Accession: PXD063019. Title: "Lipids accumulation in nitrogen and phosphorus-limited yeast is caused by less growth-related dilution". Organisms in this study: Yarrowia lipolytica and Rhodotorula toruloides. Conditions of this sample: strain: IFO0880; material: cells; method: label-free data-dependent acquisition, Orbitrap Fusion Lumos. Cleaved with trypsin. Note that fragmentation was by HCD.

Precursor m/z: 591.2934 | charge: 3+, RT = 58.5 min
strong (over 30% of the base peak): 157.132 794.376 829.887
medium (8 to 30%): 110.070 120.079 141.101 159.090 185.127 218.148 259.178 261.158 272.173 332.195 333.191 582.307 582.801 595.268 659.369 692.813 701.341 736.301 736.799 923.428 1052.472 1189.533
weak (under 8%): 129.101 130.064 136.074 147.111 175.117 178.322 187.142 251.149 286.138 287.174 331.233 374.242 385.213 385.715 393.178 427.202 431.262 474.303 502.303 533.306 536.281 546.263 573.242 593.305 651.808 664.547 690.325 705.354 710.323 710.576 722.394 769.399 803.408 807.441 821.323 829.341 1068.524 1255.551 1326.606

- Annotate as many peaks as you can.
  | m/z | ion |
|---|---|
| 147.111 | y1 +K |
| 333.191 | y2 +W |
| 533.306 | y4 +TV |
| 705.354 | y6 +GD |
| 923.428 | y8 +SM |
| 1052.472 | y9 +E |
| 1189.533 | y10 +H |
| 595.268 | y10(2+) |
| 651.808 | y11(2+) +L |
| 701.341 | y12(2+) +V |
| 794.376 | y14(2+) +GE |
| 829.887 | y15(2+) +A |
| 185.127 | b2 +LA |
| 129.101 | y1-H2O |
| 157.132 | a2 |
| 251.149 | internal LH |
| 286.138 | internal GEV |
| 110.070 | imm. H |
| 159.090 | imm. W |

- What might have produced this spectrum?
  LAGEVLHESMGDTVWK [99%]

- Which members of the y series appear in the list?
  y1, y2, y4, y6, y8, y9, y10, y11, y12, y14 and y15.

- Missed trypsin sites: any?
  No missed cleavages.

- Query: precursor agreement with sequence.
  The m/z should be 591.2943 in theory, so the error is -1.5 ppm.